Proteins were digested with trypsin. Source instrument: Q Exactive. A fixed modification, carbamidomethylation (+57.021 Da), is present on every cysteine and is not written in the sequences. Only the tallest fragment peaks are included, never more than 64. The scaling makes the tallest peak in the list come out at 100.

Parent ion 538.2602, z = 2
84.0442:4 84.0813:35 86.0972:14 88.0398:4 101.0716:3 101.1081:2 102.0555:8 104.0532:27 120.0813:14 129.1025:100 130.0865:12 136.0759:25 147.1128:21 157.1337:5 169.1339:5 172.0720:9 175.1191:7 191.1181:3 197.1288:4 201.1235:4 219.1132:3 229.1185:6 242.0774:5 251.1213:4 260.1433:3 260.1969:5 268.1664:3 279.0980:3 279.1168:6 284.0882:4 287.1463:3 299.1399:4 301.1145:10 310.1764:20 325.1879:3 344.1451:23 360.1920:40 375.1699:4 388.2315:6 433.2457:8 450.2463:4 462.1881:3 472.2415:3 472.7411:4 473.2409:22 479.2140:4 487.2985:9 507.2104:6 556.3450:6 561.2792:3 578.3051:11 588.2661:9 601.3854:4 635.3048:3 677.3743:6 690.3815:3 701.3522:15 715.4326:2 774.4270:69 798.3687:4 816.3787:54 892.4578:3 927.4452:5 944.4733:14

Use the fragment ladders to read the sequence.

The neutral mass calculated from the precursor m/z 538.2602 and charge 2+ is 1074.506 Da.

y-ion series, C-terminus onward, starting at 19.018 (water plus a proton):
y1 147.1128: +128.0950 = K
y2 310.1764: +163.0636 = Y
y3 473.2409: +163.0645 = Y
y4 588.2661: +115.0252 = D
y5 701.3522: +113.0861 = L/I
y6 816.3787: +115.0265 = D
y7 944.4733: +128.0946 = K
Gap from the last y ion to MH+: 131.04 = M

Start at 1.007 (a proton) and follow the b series from the N-terminus:
b2 260.1433: +259.1360 = a gap that may be K + M (this step gives no order)
b3 375.1699: +115.0266 = D

The peptide that matches is MKDLDYYK, with a calculated mass of 1074.506 Da. The masses do not tell L from I, so that choice is not read from the ladders.

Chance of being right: 99%
Peaks accounted for: {"y1-H2O": 129.1025, "y6": 816.3787, "imm. K-NH3": 84.0813, "imm. M": 104.0532, "imm. Y": 136.0759, "int. DLD": 344.1451, "y3": 473.2409, "y1": 147.1128, "y2": 310.1764, "y5": 701.3522, "imm. L/I": 86.0972, "y7": 944.4733, "y1-NH3": 130.0865, "y4": 588.2661, "int. DLDY": 507.2104, "y7-NH3": 927.4452, "y7(2+)": 472.7411, "b3": 375.1699, "y6-H2O": 798.3687, "imm. D": 88.0398, "int. KDLD": 472.2415, "b2": 260.1433, "imm. K": 101.1081}